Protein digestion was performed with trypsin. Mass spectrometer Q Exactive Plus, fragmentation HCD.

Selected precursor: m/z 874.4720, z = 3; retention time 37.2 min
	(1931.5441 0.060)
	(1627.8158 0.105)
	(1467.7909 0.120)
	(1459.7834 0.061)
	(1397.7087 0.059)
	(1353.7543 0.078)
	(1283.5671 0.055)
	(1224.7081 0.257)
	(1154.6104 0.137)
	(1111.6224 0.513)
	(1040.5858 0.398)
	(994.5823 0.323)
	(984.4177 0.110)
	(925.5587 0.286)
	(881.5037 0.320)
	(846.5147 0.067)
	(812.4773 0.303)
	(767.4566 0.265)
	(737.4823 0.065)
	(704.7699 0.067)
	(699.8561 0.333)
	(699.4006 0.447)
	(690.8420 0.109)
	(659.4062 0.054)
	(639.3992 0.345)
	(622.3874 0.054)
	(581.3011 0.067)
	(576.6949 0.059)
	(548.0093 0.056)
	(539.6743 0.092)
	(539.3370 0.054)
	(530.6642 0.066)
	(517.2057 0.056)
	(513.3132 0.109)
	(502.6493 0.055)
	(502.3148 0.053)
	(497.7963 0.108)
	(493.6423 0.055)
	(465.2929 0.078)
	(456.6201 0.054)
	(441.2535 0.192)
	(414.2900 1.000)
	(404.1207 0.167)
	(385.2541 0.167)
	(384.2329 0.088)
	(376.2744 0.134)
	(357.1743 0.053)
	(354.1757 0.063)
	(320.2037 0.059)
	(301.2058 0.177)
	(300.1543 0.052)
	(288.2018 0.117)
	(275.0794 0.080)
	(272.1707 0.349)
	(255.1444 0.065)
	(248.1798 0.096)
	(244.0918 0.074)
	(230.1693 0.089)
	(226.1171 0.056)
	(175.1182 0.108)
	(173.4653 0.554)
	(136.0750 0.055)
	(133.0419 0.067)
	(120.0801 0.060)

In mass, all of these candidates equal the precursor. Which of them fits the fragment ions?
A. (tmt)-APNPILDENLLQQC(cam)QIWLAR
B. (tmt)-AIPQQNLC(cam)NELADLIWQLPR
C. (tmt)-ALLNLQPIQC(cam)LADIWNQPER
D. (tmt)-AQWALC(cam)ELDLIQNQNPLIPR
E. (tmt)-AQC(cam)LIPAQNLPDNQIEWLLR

Answer: B, (tmt)-AIPQQNLC(cam)NELADLIWQLPR. Matched fragment ions of the b and y series: 2 for A, 21 for B, 3 for C, 4 for D and 4 for E.

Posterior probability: 99%
Interpreted peaks:
mz,ion
175.1182,y1
272.1707,y2
385.2541,y3
513.3132,y4
699.4006,y5
812.4773,y6
925.5587,y7
1040.5858,y8
1111.6224,y9
1224.7081,y10
1353.7543,y11
1467.7909,y12
1627.8158,y13
301.2058,b1
414.2900,b2
639.3992,b4
767.4566,b5
881.5037,b6
994.5823,b7
1154.6104,b8
1397.7087,b10
255.1444,y2-NH3
226.1171,int PQ
244.0918,int NE
275.0794,int C(cam)N
300.1543,int LAD
354.1757,int PQQ
357.1743,int NEL
404.1207,int C(cam)NE
517.2057,int LC(cam)NE
581.3011,int PQQNL
133.0419,Imm-C(cam)
230.1693,whole tag